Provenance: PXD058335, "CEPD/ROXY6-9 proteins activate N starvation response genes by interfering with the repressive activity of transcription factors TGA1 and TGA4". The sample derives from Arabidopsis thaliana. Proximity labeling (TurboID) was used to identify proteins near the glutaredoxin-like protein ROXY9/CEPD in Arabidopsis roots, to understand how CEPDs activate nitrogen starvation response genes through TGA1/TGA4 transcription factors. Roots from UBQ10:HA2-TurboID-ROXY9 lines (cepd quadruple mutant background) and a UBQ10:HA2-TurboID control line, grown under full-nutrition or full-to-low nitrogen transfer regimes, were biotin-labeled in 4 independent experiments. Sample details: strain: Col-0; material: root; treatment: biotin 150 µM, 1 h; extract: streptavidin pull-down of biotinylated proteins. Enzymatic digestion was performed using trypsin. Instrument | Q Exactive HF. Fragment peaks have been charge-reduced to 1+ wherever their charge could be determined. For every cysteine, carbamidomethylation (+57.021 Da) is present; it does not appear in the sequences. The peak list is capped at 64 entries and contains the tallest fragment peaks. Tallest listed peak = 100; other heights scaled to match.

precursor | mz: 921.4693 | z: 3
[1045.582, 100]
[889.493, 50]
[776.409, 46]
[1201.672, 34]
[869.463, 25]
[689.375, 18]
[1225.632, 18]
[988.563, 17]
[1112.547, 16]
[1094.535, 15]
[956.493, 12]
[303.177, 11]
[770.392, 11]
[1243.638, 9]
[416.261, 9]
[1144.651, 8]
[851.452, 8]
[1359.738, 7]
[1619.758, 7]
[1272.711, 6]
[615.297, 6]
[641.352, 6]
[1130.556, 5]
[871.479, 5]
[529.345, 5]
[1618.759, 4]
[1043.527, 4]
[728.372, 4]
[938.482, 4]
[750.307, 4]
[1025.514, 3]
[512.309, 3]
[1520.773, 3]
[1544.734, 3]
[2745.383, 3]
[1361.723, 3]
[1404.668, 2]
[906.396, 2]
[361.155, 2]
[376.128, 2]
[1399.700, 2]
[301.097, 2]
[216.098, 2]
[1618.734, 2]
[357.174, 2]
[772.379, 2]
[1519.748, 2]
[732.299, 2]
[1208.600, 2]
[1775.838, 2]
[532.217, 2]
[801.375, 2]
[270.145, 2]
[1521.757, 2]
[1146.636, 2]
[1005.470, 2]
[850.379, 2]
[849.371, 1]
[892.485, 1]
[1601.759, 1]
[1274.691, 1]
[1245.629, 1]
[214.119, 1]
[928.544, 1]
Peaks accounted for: {"303.18": "y2+", "416.26": "y3+", "529.35": "y4+", "689.38": "y5+", "776.41": "y6+", "889.49": "y7+", "988.56": "y8+", "1045.58": "y9+", "1144.65": "y10+", "1201.67": "y11+", "1272.71": "y12+", "1359.74": "y13+", "512.31": "b4+", "641.35": "b5+", "770.39": "b6+", "869.46": "b7+", "956.49": "b8+", "1043.53": "b9+", "1130.56": "b10+", "1243.64": "b11+", "1618.76": "b15+", "871.48": "y7-H2O+", "1245.63": "y23-H2O++", "851.45": "b7-H2O+", "938.48": "b8-H2O+", "1025.51": "b9-H2O+", "1112.55": "b10-H2O+", "1225.63": "b11-H2O+", "801.38": "b15-NH3++", "214.12": "GVG internal", "216.10": "SAG internal", "361.16": "SLC internal", "376.13": "CSAG internal", "1619.76": "b15+ M+1"}
Best match: (+27.99)-ILKEEEVSSSLCSAGVGVISCIIQR
Probability: 85%
Also possible: another sequence or form, 15%
Mods: formylation on the N-terminus; Elemental formula: C116H200N32O41S2; Calculated monoisotopic mass: 2761.3990 Da; Error: -4.7 ppm; Matched intensity: 85%; Measured neutral mass: 2761.386 Da; Order not shown by the fragments: I1-E4, Q24-R25